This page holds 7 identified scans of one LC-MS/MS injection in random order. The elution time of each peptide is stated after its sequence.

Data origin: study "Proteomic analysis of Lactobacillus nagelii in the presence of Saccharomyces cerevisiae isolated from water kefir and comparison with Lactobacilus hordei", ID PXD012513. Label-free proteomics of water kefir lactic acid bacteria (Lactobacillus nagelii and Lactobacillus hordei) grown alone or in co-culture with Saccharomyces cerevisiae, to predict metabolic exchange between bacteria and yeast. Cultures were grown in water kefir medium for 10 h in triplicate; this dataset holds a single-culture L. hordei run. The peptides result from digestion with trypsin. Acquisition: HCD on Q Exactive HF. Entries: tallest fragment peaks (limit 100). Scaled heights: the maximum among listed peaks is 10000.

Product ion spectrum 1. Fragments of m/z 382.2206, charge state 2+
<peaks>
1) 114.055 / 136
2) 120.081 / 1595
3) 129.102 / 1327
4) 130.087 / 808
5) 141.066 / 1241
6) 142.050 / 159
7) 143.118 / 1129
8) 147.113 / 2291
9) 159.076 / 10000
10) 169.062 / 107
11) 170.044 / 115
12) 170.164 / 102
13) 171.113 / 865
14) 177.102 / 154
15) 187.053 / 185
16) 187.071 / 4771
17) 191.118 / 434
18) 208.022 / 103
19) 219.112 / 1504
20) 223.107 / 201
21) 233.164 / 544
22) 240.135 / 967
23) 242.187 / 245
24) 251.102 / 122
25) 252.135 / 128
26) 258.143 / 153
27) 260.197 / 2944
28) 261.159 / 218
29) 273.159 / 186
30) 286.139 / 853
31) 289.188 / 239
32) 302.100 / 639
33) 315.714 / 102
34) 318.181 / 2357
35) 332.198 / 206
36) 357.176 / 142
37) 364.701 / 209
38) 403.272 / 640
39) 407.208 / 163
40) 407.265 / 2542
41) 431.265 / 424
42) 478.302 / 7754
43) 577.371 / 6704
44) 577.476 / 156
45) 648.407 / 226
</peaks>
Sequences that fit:
- DAVAFLK (confidence 99%)
Matched peaks:
mz,ion
120.081,Imm-F
129.102,y1-H2O
130.087,y1-NH3
143.118,AV-CO internal
147.113,y1
159.076,a2
169.062,b2-H2O
171.113,AV internal
187.071,b2
191.118,AF-CO internal
219.112,AF internal
233.164,FL-CO internal
242.187,y2-H2O
258.143,a3
260.197,y2
261.159,FL internal
286.139,b3
289.188,y5^2
318.181,VAF internal
332.198,AFL internal
357.176,b4
407.265,y3
431.265,VAFL internal
478.302,y4
577.371,y5
648.407,y6
RT: 67.2 min

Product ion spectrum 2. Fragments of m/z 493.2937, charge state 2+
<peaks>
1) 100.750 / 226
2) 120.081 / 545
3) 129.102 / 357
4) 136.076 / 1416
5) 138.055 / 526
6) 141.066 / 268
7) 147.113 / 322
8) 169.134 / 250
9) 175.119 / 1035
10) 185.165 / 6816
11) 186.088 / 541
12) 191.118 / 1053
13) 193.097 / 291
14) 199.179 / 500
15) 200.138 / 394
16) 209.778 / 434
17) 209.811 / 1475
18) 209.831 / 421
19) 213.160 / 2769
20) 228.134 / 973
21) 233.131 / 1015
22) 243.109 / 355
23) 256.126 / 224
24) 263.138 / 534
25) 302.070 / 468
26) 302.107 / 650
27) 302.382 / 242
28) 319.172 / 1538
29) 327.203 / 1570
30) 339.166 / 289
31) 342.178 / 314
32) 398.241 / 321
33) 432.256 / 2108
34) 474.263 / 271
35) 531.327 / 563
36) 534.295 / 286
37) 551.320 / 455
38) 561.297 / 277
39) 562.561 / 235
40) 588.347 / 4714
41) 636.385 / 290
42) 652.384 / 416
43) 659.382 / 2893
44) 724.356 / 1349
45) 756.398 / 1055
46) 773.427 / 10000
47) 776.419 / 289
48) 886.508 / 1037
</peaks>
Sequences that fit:
- VLNAGVLGSR (confidence 99%)
Matched peaks:
mz,ion
175.119,y1
185.165,a2
186.088,NA internal
200.138,LN-CO internal
213.160,b2
228.134,LN internal
243.109,NAG internal
319.172,y3
327.203,b3
342.178,NAGV internal
398.241,b4
432.256,y4
531.327,y5
588.347,y6
659.382,y7
756.398,y8-NH3
773.427,y8
886.508,y9
RT: 56.8 min

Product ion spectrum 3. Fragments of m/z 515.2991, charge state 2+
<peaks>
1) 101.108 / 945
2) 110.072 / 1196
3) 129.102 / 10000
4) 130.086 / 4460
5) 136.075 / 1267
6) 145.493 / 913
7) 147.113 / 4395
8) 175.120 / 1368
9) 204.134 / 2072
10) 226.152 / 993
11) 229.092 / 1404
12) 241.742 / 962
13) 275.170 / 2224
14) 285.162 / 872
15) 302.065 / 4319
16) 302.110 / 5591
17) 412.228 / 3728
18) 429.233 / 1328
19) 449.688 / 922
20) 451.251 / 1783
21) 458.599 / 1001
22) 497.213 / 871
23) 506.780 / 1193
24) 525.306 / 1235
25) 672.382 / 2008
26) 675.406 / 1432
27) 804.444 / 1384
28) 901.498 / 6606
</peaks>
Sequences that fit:
- KPEGISSALK (confidence 99%)
Matched peaks:
mz,ion
101.108,a1
129.102,y1-H2O
130.086,y1-NH3
147.113,y1
226.152,b2
451.251,y9^2
506.780,precursor-NH3^2
525.306,b5
675.406,y7
804.444,y8
901.498,y9
RT: 35.2 min

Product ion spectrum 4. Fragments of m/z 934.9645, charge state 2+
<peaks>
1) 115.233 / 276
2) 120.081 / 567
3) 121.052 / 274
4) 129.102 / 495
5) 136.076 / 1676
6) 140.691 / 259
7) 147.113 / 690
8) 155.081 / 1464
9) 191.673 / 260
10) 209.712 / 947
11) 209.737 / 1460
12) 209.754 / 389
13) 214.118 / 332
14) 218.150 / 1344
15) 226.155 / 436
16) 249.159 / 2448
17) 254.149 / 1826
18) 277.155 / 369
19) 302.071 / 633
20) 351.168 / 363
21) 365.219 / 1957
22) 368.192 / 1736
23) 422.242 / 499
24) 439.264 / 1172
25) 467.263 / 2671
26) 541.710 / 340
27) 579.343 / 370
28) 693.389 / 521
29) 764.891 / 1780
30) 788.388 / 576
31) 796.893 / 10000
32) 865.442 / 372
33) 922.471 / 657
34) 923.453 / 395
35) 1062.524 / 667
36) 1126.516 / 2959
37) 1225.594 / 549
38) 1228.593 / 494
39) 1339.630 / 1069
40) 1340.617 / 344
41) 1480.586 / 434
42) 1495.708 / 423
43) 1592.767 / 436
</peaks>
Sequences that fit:
- IYPGVNVGM(ox)GGDNTLFAK (confidence 99%)
Matched peaks:
mz,ion
120.081,Imm-F
129.102,y1-H2O
136.076,Imm-Y
147.113,y1
155.081,PG internal
214.118,VN internal
218.150,y2
249.159,a2
254.149,PGV internal
277.155,b2
365.219,y3
368.192,PGVN internal
467.263,PGVNV internal
579.343,y5
693.389,y6
764.891,y16-CH4SO^2
788.388,y16-NH3^2
796.893,y16^2
865.442,y8
922.471,y9
1062.524,y11-CH4SO
1126.516,y11
1225.594,y12
1339.630,y13
1495.708,y15
1592.767,y16
RT: 81.8 min

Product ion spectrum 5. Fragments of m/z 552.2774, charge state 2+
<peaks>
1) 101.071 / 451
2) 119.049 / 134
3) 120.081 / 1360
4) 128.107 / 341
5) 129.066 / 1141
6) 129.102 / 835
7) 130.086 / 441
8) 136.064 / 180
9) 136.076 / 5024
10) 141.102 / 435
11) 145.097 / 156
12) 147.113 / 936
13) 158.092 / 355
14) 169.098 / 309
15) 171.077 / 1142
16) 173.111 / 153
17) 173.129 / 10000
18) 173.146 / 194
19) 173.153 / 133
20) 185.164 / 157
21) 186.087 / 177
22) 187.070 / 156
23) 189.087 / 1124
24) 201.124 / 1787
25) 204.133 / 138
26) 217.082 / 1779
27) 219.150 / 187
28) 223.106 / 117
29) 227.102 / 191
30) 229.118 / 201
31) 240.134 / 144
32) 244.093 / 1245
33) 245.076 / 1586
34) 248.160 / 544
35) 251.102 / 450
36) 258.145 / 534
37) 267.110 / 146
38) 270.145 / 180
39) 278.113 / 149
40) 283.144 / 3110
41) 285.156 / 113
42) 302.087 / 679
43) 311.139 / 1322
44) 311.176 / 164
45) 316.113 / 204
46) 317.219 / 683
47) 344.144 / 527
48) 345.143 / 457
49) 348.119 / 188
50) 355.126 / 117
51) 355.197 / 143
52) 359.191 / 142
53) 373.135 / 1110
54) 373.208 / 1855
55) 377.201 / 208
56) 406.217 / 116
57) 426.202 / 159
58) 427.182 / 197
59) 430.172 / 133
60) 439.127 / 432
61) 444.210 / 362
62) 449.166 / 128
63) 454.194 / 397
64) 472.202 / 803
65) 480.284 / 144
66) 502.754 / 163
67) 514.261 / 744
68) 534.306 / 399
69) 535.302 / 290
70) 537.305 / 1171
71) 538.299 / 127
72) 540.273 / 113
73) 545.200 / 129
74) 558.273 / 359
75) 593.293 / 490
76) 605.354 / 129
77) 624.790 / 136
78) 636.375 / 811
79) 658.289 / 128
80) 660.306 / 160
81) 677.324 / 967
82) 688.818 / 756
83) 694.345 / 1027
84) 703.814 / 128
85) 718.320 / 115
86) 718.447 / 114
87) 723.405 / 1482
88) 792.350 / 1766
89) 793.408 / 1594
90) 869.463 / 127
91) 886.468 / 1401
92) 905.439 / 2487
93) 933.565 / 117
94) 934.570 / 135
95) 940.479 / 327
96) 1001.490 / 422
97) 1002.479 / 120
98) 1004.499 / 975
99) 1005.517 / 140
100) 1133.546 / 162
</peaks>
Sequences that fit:
- YFVTGYPEK (confidence 90%)
Matched peaks:
mz,ion
120.081,Imm-F
129.102,y1-H2O
130.086,y1-NH3
136.076,Imm-Y
147.113,y1
258.145,y2-H2O
283.144,a2
311.139,b2
355.197,y3-H2O
373.208,y3
593.293,y5
694.345,y6
793.408,y7
940.479,y8
Apparently also in the isolation window: TDYSVGYGLK, 2+, precursor 551.77. Ions: b2 217.082, y3 317.219, y4 480.284, y5 537.305, y6 636.375, y7 723.405, y8 886.468, y9 1001.490
RT: 58.2 min

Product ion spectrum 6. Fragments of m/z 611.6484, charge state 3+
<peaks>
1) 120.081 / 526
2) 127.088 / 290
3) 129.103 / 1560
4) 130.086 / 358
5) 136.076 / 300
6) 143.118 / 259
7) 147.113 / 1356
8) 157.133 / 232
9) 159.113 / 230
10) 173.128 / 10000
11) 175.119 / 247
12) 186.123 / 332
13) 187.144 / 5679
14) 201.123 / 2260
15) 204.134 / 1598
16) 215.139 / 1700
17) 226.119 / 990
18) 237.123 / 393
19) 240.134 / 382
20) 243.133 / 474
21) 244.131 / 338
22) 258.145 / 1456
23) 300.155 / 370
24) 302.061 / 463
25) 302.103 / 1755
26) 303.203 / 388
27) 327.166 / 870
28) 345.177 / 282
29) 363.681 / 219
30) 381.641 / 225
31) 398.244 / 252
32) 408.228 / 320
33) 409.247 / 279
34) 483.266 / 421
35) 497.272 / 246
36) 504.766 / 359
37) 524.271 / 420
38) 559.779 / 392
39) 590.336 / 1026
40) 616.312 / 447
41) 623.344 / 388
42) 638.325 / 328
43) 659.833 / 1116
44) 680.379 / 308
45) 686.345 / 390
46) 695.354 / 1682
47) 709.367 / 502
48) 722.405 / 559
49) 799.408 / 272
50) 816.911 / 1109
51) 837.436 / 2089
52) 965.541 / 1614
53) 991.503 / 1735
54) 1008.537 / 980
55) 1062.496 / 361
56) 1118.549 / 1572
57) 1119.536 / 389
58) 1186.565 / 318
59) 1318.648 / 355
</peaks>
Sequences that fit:
- SLGSVASIGNTHAFGMVGK (confidence 99%)
Matched peaks:
mz,ion
120.081,Imm-F
129.103,y1-H2O
130.086,y1-NH3
147.113,y1
173.128,a2
186.123,y2-H2O
201.123,b2
204.134,y2
226.119,GSV-H2O internal
240.134,b3-H2O
244.131,GSV internal
258.145,b3
303.203,y3
327.166,b4-H2O
345.177,b4
497.272,b6-H2O
559.779,y11^2
616.312,y12^2
638.325,y6
659.833,y13^2
686.345,y14-H2O^2
695.354,y14^2
709.367,y7
816.911,y17^2
1118.549,y11
1318.648,y13
RT: 78.4 min

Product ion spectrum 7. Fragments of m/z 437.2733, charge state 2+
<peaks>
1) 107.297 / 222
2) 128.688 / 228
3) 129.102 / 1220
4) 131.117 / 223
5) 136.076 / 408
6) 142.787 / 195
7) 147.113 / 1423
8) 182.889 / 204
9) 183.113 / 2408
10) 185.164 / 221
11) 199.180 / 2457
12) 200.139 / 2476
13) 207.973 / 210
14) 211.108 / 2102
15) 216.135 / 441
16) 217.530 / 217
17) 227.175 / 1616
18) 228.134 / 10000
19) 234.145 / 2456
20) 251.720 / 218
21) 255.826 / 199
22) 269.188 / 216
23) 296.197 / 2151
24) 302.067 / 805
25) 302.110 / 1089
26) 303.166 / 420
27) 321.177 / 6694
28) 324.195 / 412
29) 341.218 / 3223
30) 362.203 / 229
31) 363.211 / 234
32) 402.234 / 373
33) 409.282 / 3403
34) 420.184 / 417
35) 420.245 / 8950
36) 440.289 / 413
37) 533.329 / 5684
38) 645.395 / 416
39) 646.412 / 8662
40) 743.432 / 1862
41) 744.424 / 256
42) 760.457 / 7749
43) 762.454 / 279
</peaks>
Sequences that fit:
- INLIVSSK (confidence 99%)
Matched peaks:
mz,ion
129.102,y1-H2O
147.113,y1
199.180,LI-CO internal
200.139,a2
211.108,b2-NH3
216.135,y2-H2O
227.175,LI internal
228.134,b2
234.145,y2
303.166,y3-H2O
321.177,y3
324.195,b3-NH3
341.218,b3
402.234,y4-H2O
420.245,y4
440.289,NLIV internal
533.329,y5
646.412,y6
743.432,y7-NH3
760.457,y7
RT: 59.9 min